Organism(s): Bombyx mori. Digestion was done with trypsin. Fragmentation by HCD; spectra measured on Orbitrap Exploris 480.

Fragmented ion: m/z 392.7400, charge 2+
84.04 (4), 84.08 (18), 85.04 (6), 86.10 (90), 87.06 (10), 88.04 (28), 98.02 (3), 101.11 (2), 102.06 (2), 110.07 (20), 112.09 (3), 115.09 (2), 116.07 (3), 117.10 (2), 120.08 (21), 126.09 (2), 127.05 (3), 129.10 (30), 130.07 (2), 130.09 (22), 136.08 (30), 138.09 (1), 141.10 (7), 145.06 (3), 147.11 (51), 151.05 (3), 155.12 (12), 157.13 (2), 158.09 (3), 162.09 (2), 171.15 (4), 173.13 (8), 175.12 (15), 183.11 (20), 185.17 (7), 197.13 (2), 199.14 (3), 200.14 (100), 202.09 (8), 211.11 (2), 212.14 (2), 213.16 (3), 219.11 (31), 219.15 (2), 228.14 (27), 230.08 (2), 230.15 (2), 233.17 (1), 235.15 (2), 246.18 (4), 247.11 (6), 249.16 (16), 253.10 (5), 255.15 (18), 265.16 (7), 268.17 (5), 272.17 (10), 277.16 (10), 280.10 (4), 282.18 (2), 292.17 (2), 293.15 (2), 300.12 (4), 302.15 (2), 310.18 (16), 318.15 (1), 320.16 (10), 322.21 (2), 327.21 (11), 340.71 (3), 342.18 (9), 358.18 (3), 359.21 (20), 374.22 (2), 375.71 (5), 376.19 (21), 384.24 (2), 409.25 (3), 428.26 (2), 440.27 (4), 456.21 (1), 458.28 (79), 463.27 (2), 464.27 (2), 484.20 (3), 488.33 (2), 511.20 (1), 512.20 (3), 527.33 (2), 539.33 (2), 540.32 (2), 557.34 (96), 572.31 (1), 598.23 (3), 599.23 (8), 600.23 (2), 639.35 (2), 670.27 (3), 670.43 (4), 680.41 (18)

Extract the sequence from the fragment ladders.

Precursor neutral mass is 783.465 Da (m/z 392.7400, charge state 2+).

Reading from the C-terminal end, the y series starts at water plus a proton (19.018):
y1 175.12: +156.10 = R
y2 272.17: +97.05 = P
y3 359.21: +87.04 = S
y4 458.28: +99.07 = V
y5 557.34: +99.06 = V
y6 670.43: +113.09 = L/I
The whole peptide (MH+) lies 114.04 above the last y ion, matching N

b ladder, read from the N-terminal end, beginning with a proton (1.007):
b2 228.14: +227.13 = tentatively A + R, or L/I + N, or Q + V, order unknown
b3 327.21: +99.07 = V

The match is the peptide NLVVSPR. Its calculated mass is 783.460 Da. The mass differences alone cannot distinguish L from I.

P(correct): 99%
Peak assignments:
| m/z | ion |
|---|---|
| 175.12 | y1 +R |
| 272.17 | y2 +P |
| 359.21 | y3 +S |
| 458.28 | y4 +V |
| 557.34 | y5 +V |
| 670.43 | y6 +L |
| 228.14 | b2 +NL |
| 327.21 | b3 +V |
| 158.09 | y1-NH3 |
| 255.15 | y2-NH3 |
| 342.18 | y3-NH3 |
| 440.27 | y4-H2O |
| 539.33 | y5-H2O |
| 540.32 | y5-NH3 |
| 211.11 | b2-NH3 |
| 310.18 | b3-NH3 |
| 409.25 | b4-NH3 |
| 87.06 | a1 |
| 200.14 | a2 |
| 171.15 | internal VV-CO |
| 185.17 | internal LV-CO |
| 199.14 | internal VV |
| 213.16 | internal LV |
| 86.10 | immonium L/I |
| 112.09 | immonium R-NH3 |